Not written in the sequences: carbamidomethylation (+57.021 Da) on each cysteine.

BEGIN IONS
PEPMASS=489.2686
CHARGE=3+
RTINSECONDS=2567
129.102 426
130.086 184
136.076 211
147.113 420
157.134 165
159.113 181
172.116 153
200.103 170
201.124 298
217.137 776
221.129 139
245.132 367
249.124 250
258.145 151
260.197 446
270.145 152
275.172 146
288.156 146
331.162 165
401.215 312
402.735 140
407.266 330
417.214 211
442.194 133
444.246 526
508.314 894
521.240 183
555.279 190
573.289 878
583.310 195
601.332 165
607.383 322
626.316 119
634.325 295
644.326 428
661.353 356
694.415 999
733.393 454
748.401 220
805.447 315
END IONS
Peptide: KSDLEAQSVTFLK
Assignment confidence: high
Lower-ranked matches: none
Calculated mass: 1464.7824 Da
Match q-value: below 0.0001
Protein match: ATP synthase B' chain (atpF', A0AA86AM02)
Position in protein: 97-109
Precursor neutral mass: 1464.784 Da
Assignments: y1 (147.113), y2 (260.197), y3 (407.266), y4 (508.314), y5 (607.383), y6 (694.415), b3 (331.162), b4 (444.246), b5 (573.289), b6 (644.326), y1-H2O (129.102), y1-NH3 (130.086), y7-NH3 (805.447), y7-H2O++ (402.735), b5-H2O (555.279), b6-H2O (626.316), int(AQ) (200.103), int(VT) (201.124), int(TF-CO) (221.129), int(TF) (249.124), int(SVT-H2O) (270.145), int(SVT) (288.156)

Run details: Organisms in this study: Sulfurospirillum multivorans and Sulfurospirillum cavolei NBRC 109482. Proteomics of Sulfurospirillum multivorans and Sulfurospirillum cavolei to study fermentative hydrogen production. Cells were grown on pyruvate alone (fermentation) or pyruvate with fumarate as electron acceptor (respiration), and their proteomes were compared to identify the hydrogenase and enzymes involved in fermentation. Experimental condition: material: cells; extract: crude extract, short SDS gel cleanup. Protease used: trypsin. MS2 spectra: HCD, acquired on Orbitrap Fusion.